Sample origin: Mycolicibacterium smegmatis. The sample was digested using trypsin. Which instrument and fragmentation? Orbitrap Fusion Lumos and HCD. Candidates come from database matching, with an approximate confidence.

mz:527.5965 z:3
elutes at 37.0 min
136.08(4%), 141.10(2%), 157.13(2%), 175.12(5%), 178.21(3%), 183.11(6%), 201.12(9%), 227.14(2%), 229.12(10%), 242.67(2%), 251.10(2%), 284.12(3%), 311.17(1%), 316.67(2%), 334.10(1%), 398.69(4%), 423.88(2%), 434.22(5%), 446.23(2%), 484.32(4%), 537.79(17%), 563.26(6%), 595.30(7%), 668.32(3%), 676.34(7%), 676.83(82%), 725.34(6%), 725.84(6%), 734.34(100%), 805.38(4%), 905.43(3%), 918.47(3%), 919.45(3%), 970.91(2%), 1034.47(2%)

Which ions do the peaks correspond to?
- immonium Y, 136.08
- y1, 175.12
- a2, 201.12
- b2, 229.12
- y3, 434.22
- y8^2, 537.79
- y4, 563.26
- y9^2, 595.30
- y10-17^2, 668.32
- y5, 676.34
- y10^2, 676.83
- y11-18^2, 725.34
- y11-17^2, 725.84
- y11^2, 734.34
- y6, 805.38
- b7, 905.43
- y7, 918.47

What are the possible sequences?
IDYDRIEIEQMR
How sure: 99%

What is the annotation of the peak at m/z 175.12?
The peak at m/z 175.12 is y1: the last residue (R), charge 1+.

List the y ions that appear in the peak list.
y1, y3, y4, y5, y6, y7, y8, y9, y10 and y11.

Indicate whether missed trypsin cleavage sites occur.
The count is 1, after R5.